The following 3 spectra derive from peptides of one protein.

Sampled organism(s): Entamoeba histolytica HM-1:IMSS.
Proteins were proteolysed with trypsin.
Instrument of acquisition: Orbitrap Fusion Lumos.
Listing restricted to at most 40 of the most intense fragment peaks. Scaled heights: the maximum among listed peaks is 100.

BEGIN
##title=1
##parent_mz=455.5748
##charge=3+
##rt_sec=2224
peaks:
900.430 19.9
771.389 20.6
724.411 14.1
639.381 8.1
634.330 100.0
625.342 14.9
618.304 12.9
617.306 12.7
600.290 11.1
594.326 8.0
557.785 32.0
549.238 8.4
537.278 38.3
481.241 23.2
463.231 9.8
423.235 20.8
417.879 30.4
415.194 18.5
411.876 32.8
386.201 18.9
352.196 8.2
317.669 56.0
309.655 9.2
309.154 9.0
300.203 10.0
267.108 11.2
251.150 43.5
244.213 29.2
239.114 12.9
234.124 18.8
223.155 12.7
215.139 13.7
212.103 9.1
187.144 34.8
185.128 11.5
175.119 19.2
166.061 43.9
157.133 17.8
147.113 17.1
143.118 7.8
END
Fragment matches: y1 175.12, internal TI-CO 187.14, internal PN 212.10, internal TI 215.14, a2 223.16, internal HT 239.11, b2 251.15, internal EH 267.11, y5-NH3^2 309.15, y5^2 317.67, b3 352.20, y6^2 386.20, y10^3 417.88, y3 423.24, b8-NH3^2 463.23, internal HTIE 481.24, y4 537.28, y9^2 557.79, b5 594.33, y5-NH3 617.31, y5 634.33, y6 771.39, y7 900.43
Call: IHTIEHPNFTR
Estimated probability: 99%

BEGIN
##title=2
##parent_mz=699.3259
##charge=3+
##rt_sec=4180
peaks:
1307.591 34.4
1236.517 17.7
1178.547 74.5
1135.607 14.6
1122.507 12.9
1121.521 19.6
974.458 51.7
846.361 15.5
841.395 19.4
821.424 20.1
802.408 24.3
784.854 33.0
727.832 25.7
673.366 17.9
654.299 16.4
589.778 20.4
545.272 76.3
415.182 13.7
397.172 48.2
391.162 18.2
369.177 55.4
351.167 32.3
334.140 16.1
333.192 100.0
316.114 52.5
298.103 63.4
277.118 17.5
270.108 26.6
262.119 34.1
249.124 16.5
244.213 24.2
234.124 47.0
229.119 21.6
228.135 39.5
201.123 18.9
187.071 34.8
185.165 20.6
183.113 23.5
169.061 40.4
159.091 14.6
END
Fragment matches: immonium W 159.09, b2-H2O 169.06, b2 187.07, internal EV-CO 201.12, internal IN 228.14, internal EV 229.12, internal NF-CO 234.12, internal FE-CO 249.12, internal NF 262.12, internal FE 277.12, b3-H2O 298.10, b3 316.11, y2 333.19, internal FEG 334.14, internal NFE 391.16, b4-H2O 397.17, b4 415.18, y4 545.27, y10^2 589.78, y11^2 654.30, y5 673.37, y12^2 727.83, y13^2 784.85, y6 802.41, y14^2 841.40, y8 974.46, y9 1121.52, b10 1122.51, y10 1178.55, y11 1307.59
Call: EGEVINFEGFGDEKPDWK
Estimated probability: 99%

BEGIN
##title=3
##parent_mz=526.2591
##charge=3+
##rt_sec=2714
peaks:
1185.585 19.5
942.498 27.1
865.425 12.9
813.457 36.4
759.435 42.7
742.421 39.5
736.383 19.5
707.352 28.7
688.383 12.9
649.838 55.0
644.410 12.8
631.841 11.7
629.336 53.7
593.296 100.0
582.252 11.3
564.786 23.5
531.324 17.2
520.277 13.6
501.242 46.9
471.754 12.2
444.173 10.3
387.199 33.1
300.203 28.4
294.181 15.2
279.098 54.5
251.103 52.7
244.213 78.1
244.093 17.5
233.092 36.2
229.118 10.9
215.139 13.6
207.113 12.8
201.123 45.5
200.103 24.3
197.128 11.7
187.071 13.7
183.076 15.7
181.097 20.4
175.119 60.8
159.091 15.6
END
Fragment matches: y1 175.12, internal GE 187.07, internal DL-CO 201.12, internal DL 229.12, internal GGE 244.09, a2 251.10, b2 279.10, y3 387.20, y8^2 471.75, y4 501.24, y10^2 564.79, y11^2 593.30, y5 629.34, y12^2 649.84, y13^2 707.35, y6 742.42, y7 813.46, y8 942.50, y11 1185.59
Call: YDLGGEEALKNPDR
Estimated probability: 99%

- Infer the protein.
  DNAJ homolog subfamily A member 1, putative (EHI_182520, C4LV33).

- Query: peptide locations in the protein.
  YDLGGEEALKNPDR (72-85), EGEVINFEGFGDEKPDWK (223-240), IHTIEHPNFTR (248-258).

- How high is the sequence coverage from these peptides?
  Sequence coverage is 12% (43 of 346 residues).